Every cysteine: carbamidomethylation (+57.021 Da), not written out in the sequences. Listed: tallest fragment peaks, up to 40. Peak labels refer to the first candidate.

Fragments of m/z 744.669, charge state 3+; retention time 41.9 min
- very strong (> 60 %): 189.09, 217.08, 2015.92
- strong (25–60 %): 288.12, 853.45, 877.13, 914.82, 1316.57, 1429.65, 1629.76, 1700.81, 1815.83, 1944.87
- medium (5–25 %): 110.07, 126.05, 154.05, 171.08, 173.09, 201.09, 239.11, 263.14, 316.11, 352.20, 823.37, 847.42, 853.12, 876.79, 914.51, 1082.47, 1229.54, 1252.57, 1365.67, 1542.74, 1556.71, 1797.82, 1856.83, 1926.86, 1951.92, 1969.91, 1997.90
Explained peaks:
823.37 → y7
1082.47 → y9
1229.54 → y10
1316.57 → y11
1429.65 → y12
1542.74 → y13
1629.76 → y14
1700.81 → y15
1815.83 → y16
1944.87 → y17
2015.92 → y18
217.08 → b2
288.12 → b3
173.09 → y2-H2O
1252.57 → y11-CH4SO
1365.67 → y12-CH4SO
1797.82 → y16-H2O
1926.86 → y17-H2O
1951.92 → y18-CH4SO
1997.90 → y18-H2O
189.09 → a2
201.09 → int. EA
316.11 → int. AED
110.07 → H immonium
Peptide matches: {"SEAEDASLLSFMQGYM(ox)KHAT": "98%"}
Elemental formula: C95H146N24O34S2; Calculated mass: 2230.9875 Da; Bond coverage: 11 of 19; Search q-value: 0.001; Source protein: Apolipoprotein C-III (APOC3, P02656); Precursor neutral mass: 2230.985 Da; Residues the ladder does not order: S1-E2, M12-Q13, G14-T20

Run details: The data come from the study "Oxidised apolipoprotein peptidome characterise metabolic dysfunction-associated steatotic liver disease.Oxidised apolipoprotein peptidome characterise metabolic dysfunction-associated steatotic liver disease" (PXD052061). Organism(s): Homo sapiens. Sample conditions: material: serum. Data were acquired on peptides that had not been treated with a protease. What were the spectra measured on? Q Exactive.